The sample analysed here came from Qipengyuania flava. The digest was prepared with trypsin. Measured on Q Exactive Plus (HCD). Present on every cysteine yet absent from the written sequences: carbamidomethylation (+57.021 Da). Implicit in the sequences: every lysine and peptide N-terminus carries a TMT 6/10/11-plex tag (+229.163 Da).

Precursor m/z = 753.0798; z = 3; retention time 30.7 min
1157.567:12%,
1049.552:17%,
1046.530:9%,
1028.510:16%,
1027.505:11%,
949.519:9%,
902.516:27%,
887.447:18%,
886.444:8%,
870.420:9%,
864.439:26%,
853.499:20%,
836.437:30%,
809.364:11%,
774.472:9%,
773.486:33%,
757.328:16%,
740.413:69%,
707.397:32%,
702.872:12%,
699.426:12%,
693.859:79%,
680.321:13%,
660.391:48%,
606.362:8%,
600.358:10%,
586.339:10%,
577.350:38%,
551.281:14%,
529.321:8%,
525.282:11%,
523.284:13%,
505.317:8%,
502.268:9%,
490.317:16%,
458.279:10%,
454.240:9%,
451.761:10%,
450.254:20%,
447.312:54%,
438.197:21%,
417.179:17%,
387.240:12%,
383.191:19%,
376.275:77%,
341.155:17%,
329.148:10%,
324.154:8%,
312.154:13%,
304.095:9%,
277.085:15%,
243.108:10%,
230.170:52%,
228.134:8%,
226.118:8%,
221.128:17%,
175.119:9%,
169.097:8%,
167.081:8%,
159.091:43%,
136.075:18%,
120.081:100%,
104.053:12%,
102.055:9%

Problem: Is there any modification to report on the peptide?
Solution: Yes, the following: oxidation on M7.

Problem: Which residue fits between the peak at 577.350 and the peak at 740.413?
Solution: Here the gap is 163.063, a match for tyrosine (Y) with its residue mass of 163.063.

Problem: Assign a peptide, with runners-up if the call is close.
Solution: GYPLIEM(+15.99)INQIYSNK
Probability correct: 0.99

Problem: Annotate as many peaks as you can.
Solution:
102.055	imm. E
104.053	imm. M
136.075	imm. Y
230.170	whole tag
376.275	y1
450.254	b2
490.317	y2
577.350	y3
660.391	b4
740.413	y4
853.499	y5
902.516	b6
1049.552	b7

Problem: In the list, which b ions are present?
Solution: b2, b4, b6 and b7.